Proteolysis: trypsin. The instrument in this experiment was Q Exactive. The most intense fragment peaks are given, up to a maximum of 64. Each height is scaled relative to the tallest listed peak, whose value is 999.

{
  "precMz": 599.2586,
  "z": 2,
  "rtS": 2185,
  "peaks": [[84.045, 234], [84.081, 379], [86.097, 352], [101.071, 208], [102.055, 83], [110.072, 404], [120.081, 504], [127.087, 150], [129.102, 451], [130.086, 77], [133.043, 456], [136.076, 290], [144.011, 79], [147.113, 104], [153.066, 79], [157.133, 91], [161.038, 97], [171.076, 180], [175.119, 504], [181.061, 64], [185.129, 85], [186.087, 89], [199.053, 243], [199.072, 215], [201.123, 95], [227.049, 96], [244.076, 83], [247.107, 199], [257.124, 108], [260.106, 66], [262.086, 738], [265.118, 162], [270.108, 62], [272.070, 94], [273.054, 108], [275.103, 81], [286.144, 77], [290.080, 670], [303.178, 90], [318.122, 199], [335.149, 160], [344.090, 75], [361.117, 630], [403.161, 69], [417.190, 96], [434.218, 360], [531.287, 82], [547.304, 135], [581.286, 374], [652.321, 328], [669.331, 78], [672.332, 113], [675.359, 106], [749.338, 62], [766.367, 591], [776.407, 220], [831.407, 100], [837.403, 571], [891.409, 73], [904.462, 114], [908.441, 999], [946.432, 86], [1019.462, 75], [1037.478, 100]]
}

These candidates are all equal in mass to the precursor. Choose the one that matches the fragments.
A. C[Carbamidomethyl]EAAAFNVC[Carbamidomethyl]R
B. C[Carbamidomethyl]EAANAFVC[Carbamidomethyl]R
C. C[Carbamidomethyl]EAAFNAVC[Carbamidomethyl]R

Candidate B, C[Carbamidomethyl]EAANAFVC[Carbamidomethyl]R. Compare the matched b and y ions: 9 for A, 11 for B and 9 for C.

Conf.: firm
Peak annotations: 175.119: y1, 335.149: y2, 434.218: y3, 581.286: y4, 652.321: y5, 766.367: y6, 837.403: y7, 908.441: y8, 1037.478: y9, 290.080: b2, 361.117: b3, 318.122: y2-NH3, 417.190: y3-NH3, 749.338: y6-NH3, 891.409: y8-NH3, 1019.462: y9-H2O, 272.070: b2-H2O, 133.043: a1, 262.086: a2, 186.087: internal AN, 257.124: internal AAN, 260.106: internal VC[Carbamidomethyl], 84.045: Imm-E-H2O, 102.055: Imm-E, 120.081: Imm-F